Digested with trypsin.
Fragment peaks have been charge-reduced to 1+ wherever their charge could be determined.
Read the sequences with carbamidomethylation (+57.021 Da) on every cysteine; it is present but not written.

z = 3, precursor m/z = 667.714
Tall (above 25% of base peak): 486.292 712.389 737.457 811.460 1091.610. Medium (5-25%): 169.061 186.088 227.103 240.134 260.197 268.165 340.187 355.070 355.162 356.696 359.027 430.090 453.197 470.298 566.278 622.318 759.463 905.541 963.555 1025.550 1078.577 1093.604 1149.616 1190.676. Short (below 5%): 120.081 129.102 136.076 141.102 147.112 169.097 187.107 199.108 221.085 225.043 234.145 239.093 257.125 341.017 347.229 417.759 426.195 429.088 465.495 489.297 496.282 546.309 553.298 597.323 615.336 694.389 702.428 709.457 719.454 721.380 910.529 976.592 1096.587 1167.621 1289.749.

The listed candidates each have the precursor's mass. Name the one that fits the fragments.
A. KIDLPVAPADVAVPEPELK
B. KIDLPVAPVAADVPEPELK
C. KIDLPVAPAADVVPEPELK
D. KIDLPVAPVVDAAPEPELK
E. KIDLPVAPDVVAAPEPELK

C

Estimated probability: 0.99
Identified fragments: 147.11 y1 +K | 260.20 y2 +L | 486.29 y4 +PE | 615.34 y5 +E | 712.39 y6 +P | 356.70 y6(2+) | 811.46 y7 +V | 910.53 y8 +V | 1025.55 y9 +D | 1096.59 y10 +A | 1167.62 y11 +A | 470.30 b4 | 737.46 b7 +PVA | 417.76 b8(2+) +P | 905.54 b9 +A | 976.59 b10 +A | 1091.61 b11 +D | 546.31 b11(2+) | 1190.68 b12 +V | 1289.75 b13 +V | 129.10 y1-H2O | 597.32 y5-H2O | 1078.58 y10-H2O | 1149.62 y11-H2O | 340.19 b3-NH3 | 709.46 a7 | 141.10 int. AP-CO | 169.10 int. AP | 199.11 int. PE-CO | 227.10 int. PE | 240.13 int. APA | 268.17 int. PVA | 355.16 int. PAAD | 453.20 int. PEPE | 553.30 int. PAADVV